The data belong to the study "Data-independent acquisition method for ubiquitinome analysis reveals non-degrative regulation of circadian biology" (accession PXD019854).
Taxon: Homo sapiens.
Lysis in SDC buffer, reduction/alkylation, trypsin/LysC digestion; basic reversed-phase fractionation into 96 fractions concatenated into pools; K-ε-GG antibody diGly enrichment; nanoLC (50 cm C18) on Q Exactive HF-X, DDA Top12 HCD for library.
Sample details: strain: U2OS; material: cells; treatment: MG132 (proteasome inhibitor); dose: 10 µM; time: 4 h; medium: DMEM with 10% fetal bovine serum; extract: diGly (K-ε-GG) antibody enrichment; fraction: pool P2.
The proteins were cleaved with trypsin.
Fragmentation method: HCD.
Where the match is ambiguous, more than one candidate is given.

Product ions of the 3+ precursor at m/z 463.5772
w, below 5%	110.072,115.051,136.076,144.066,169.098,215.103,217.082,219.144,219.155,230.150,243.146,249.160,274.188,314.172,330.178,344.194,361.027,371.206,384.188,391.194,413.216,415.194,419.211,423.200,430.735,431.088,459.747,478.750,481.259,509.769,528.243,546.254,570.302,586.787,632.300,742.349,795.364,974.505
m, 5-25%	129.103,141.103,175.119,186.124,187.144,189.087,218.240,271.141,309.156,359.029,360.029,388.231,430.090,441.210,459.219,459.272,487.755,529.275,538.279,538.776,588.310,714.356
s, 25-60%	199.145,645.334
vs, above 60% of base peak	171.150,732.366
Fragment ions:
175.119	y1 +R
274.188	y2 +V
388.231	y3 +N
459.272	y4 +A
588.310	y5 +E
645.334	y6 +G
732.366	y7 +S
974.505	y8 +K[GG]
487.755	y8(2+)
538.279	y9(2+) +T
199.145	b2 +VV
314.172	b3 +D
371.206	y3-NH3
570.302	y5-H2O
714.356	y7-H2O
478.750	y8-H2O(2+)
529.275	y9-H2O(2+)
586.787	y10-H2O(2+)
171.150	a2
189.087	DT-CO internal
215.103	VD internal
217.082	DT internal
330.178	K[GG]S internal
344.194	TK[GG] internal
441.210	DTK[GG]-H2O internal
459.219	DTK[GG] internal
546.254	DTK[GG]S internal
538.776	y9(2+) 13C
Proposed peptides: {"VVDTK[GG]SGEANVR": "99%"}
Mods: a diglycine remnant of ubiquitin on K5
Chemical formula: C56H97N19O22
Monoisotopic mass: 1387.7056 Da
Mass error: +3.0 ppm
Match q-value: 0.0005
Organism: Homo sapiens
Observed mass: 1387.710 Da
Stretches of unproven order: none